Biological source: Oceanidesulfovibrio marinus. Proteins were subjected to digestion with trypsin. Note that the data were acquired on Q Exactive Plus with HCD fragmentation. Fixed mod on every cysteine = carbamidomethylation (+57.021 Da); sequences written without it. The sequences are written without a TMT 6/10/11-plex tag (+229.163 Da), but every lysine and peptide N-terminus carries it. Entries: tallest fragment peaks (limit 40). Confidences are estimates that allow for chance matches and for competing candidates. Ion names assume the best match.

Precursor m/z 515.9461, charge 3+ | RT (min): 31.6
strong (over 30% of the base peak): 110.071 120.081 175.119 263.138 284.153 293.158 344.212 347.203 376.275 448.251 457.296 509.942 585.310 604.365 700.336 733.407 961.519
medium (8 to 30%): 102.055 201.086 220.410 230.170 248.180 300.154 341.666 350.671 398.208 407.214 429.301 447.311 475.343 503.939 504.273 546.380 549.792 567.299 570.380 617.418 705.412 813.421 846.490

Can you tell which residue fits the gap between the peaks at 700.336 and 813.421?
They sit 113.085 apart, and that matches leucine or isoleucine (L/I) (residue mass 113.084).

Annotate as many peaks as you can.
175.119 is y1, 347.203 is y3, 448.251 is y4, 585.310 is y5, 293.158 is y5^2, 700.336 is y6, 350.671 is y6^2, 813.421 is y7, 407.214 is y7^2, 344.212 is b1, 457.296 is b2, 604.365 is b3, 733.407 is b4, 846.490 is b5, 961.519 is b6, 549.792 is b7^2, 567.299 is y5-H2O, 284.153 is y5-H2O^2, 341.666 is y6-H2O^2, 398.208 is y7-H2O^2, 429.301 is a2, 705.412 is a4, 509.942 is parent-H2O^3, 102.055 is imm. E, 110.071 is imm. H, 120.081 is imm. F, 230.170 is whole tag

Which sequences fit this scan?
NIFELDHTATR
Reliability: near certain, 99%